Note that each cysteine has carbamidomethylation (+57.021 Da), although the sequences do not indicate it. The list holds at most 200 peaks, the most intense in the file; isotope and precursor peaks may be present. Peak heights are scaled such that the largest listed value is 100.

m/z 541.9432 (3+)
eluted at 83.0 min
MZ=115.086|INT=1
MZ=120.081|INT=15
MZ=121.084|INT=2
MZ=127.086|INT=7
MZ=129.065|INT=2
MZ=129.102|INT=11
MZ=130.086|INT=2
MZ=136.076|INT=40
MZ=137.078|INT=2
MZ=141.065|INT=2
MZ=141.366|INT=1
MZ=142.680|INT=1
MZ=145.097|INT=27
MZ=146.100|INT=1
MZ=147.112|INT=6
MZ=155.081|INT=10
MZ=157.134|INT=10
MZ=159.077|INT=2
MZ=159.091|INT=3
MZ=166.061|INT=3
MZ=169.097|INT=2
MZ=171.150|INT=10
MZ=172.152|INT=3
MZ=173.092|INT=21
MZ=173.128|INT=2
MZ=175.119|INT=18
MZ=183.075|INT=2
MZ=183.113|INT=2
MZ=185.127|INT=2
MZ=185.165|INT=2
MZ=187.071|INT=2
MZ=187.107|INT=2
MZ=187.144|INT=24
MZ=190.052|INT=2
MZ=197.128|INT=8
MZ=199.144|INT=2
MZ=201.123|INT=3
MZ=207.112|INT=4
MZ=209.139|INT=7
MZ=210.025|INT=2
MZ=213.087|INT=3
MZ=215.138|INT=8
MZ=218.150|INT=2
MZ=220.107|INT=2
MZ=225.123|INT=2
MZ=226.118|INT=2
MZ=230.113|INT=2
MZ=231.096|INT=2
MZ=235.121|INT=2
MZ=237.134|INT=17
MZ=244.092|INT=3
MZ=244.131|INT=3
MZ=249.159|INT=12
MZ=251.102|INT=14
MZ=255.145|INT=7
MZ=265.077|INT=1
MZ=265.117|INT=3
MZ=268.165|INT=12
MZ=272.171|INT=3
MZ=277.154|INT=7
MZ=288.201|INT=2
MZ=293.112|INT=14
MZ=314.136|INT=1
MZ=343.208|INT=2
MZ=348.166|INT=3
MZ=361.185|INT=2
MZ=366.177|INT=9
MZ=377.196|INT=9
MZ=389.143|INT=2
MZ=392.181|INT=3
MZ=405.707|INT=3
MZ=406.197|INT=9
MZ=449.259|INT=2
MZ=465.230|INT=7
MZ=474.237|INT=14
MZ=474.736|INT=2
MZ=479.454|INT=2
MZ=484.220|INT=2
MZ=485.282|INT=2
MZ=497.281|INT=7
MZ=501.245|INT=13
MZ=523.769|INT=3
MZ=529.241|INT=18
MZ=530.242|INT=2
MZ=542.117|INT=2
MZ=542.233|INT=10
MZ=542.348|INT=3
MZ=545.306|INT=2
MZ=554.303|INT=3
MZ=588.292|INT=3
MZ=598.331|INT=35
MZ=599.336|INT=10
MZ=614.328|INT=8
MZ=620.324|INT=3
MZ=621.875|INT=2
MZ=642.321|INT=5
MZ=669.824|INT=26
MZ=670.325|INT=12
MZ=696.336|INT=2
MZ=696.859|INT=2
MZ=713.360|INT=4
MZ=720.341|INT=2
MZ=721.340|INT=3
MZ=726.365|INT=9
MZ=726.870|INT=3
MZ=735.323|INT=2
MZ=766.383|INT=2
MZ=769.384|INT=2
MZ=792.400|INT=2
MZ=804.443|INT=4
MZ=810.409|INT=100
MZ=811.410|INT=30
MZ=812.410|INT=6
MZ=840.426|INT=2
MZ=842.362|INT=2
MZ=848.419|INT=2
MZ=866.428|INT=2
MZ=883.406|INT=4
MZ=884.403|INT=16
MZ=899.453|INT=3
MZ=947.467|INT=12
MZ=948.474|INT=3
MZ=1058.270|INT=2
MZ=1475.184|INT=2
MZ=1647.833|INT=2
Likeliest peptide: ATIYEVHPDTPQPR [99%]
Modified residues: none; Matched intensity: 69%; Bond coverage: 11 of 13; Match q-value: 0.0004
Fragment annotation:
| m/z | ion |
|---|---|
| 810.409 | y7 |
| 136.076 | imm. Y |
| 598.331 | y5 |
| 811.410 | y7 isotope |
| 145.097 | a2 |
| 669.824 | y11^2 |
| 187.144 | internal TI-CO |
| 173.092 | b2 |
| 175.119 | y1 |
| 529.241 | internal YEVH |
| 237.134 | internal VH |
| 474.237 | y8^2 |
| 293.112 | internal YE |
| 268.165 | b3-H2O |
| 947.467 | y8 |
| 249.159 | internal IY-CO |
| 670.325 | y11^2 isotope |
| 155.081 | b2-H2O |
| 599.336 | y5 isotope |
| 406.197 | internal IYE |
| 366.177 | internal EVH |
| 726.365 | y12^2 |
| 215.138 | internal TI |
| 197.128 | internal TI-H2O |
| 277.154 | internal IY |
| 209.139 | internal VH-CO |
| 497.281 | y4 |
| 465.230 | y8-H2O^2 |
| 255.145 | y2-NH3 |
| 812.410 | precursor^2 |
| 713.360 | y6 |
| 405.707 | y7^2 |
| 348.166 | internal EVH-H2O |
| 588.292 | y10^2 |
| 523.769 | y9^2 |
| 213.087 | internal PD |
| 948.474 | y8 isotope |
| 272.171 | y2 |
| 726.870 | y12^2 isotope |
| 265.117 | internal YE-CO |
| 392.181 | internal YEV |
| 137.078 | imm. Y isotope |
| 696.336 | y6-NH3 |
| 226.118 | internal PQ |
| 792.400 | y7-H2O |
| 474.736 | y8^2 isotope |
| 530.242 | internal YEVH isotope |
| 235.121 | internal HP |
| 146.100 | a2 isotope |
| 314.136 | internal PDT |

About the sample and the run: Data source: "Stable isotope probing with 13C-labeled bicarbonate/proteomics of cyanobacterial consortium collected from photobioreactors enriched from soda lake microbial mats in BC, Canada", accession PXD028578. Taxon: Phormidium sp. OSCR. Digestion: trypsin. MS/MS on Q Exactive, fragmentation by HCD.